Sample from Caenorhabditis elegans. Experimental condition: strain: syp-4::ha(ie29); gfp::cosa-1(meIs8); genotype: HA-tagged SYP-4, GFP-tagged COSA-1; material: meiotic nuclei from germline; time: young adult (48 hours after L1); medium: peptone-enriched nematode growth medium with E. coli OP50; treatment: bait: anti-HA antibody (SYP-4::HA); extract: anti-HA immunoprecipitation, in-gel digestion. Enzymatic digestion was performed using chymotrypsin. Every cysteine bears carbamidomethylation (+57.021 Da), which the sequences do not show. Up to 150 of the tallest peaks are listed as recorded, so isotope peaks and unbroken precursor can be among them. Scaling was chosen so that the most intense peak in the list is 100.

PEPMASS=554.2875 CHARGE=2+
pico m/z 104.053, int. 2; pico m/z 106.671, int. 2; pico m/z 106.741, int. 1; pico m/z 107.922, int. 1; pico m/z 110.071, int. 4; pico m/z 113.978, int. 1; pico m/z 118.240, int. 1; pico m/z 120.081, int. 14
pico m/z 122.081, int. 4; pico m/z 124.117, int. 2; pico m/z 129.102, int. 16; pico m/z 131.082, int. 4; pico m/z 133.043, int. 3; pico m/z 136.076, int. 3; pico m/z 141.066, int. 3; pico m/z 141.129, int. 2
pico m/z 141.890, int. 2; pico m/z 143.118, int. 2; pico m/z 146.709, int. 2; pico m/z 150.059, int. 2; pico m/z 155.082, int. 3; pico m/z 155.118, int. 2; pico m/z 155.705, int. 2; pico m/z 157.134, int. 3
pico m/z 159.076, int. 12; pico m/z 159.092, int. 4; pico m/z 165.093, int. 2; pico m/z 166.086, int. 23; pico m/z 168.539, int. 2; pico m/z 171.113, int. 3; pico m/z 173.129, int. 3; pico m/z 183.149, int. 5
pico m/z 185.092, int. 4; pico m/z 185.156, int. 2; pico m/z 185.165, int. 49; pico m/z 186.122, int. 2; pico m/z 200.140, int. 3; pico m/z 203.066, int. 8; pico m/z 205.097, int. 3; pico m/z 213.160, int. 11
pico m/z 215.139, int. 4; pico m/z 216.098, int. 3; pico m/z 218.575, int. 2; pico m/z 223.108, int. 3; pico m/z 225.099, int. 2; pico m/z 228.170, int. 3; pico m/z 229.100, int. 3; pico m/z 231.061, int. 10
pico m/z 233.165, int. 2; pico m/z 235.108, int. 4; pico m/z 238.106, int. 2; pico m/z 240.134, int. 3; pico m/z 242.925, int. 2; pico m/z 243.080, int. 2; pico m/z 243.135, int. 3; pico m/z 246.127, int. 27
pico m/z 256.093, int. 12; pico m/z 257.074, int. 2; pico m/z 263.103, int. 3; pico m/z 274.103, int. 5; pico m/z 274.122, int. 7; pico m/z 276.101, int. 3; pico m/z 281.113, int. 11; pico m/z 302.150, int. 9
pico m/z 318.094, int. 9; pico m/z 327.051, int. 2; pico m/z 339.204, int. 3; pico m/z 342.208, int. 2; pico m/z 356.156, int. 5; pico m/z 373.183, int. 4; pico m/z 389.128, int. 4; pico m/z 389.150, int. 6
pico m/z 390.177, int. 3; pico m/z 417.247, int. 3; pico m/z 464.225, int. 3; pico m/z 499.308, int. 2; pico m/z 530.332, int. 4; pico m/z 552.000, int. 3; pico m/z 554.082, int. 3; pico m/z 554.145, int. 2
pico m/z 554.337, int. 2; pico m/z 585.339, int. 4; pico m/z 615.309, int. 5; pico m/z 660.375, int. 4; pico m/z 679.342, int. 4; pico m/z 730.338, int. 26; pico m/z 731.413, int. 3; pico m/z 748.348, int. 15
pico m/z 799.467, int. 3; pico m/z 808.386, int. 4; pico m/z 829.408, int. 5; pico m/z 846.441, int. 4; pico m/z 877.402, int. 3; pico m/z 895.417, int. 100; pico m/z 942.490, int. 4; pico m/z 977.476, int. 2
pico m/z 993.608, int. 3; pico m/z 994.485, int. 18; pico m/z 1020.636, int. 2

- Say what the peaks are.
  y1 +F: 166.086
y2 +D: 281.113
y5 +RLE: 679.342
y6 +E: 808.386
y7 +S: 895.417
y8 +V: 994.485
b2 +IV: 213.160
b5 +SER: 585.339
b8 +LED: 942.490
y2-18: 263.103
y7-18: 877.402
a2: 185.165
int(LE-28): 215.139
int(LE): 243.135
int(SER): 373.183
immonium F: 120.081

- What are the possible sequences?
  IVSERLEDF [99%]

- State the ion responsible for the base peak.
  m/z 895.417: y7, the last 7 residues (SERLEDF), charge 1+.

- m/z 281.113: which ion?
  m/z 281.113 is due to y2, that is, the last 2 residues (DF), charge 1+.

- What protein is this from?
  Translocating chain-associated membrane protein (tram-1, Q9XXK7), residues 145 to 153.

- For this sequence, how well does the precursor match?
  m/z calculated: 554.2877. Resulting error: -0.3 ppm.